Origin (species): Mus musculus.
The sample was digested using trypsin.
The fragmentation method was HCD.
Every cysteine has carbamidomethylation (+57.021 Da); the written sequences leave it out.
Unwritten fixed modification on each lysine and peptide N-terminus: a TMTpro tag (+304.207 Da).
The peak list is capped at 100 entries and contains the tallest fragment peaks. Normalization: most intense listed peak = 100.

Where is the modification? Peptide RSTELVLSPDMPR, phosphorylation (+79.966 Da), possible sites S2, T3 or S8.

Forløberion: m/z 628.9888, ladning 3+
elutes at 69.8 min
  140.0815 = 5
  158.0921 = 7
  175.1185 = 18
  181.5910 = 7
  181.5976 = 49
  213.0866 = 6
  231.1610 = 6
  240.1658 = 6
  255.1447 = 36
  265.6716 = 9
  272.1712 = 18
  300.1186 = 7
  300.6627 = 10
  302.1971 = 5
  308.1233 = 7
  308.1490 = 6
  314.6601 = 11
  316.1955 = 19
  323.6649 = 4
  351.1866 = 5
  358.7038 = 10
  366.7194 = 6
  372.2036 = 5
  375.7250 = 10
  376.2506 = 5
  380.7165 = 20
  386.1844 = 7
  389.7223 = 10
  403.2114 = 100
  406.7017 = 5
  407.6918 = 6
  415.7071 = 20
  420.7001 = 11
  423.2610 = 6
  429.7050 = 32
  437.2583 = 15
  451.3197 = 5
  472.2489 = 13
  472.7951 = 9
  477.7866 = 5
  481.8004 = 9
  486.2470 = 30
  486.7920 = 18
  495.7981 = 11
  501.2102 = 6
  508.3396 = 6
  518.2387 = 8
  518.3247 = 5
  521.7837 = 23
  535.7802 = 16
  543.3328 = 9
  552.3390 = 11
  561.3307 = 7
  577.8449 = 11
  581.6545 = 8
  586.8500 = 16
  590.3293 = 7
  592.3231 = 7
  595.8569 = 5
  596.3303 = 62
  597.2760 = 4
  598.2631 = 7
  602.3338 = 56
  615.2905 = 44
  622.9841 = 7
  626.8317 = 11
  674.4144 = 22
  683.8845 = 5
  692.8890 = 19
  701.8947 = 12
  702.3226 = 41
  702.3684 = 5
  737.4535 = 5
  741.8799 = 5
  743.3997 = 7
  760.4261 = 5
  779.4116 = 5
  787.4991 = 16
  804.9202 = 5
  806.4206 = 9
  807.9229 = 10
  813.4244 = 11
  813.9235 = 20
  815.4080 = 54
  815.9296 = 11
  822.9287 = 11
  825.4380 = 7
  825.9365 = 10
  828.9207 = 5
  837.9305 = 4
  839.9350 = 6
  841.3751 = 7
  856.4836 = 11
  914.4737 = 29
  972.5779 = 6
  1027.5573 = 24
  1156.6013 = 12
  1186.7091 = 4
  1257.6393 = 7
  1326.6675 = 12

b2++ at 314.6601 and y11 at 1257.6393 can be matched with the modification on S2, but not with it on T3. The site that agrees with b4++ at 429.7050, y6 at 702.3226 and y7 at 815.4080 is S2 and not S8. The modification is placed on S2, which gives RS[+79.9663]TELVLSPDMPR.

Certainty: strong
Other contenders: RST[+79.9663]ELVLSPDMPR, very weak
Assignments (first sequence):
- 175.12: y1
- 272.17: y2
- 403.21: y3
- 518.24: y4
- 615.29: y5
- 308.15: y5++
- 702.32: y6
- 815.41: y7
- 914.47: y8
- 1027.56: y9
- 1156.60: y10
- 1257.64: y11
- 231.16: b1++
- 314.66: b2++
- 429.71: b4++
- 486.25: b5++
- 535.78: b6++
- 592.32: b7++
- 741.88: b10++
- 158.09: y1-NH3
- 255.14: y2-NH3
- 386.18: y3-NH3
- 501.21: y4-NH3
- 597.28: y5-H2O
- 598.26: y5-NH3
- 1326.67: y12-H3PO4
- 265.67: b2-H3PO4++
- 316.20: b3-H3PO4++
- 760.43: b4-H3PO4
- 841.38: b4-NH3
- 380.72: b4-H3PO4++
- 420.70: b4-H2O++
- 437.26: b5-H3PO4++
- 972.58: b6-H3PO4
- 486.79: b6-H3PO4++
- 543.33: b7-H3PO4++
- 586.85: b8-H3PO4++
- 626.83: b8-H2O++
- 692.89: b10-H3PO4++
- 596.33: precursor-H3PO4+++
- 622.98: precursor-H2O+++
- 213.09: PD internal
- 300.12: SPD internal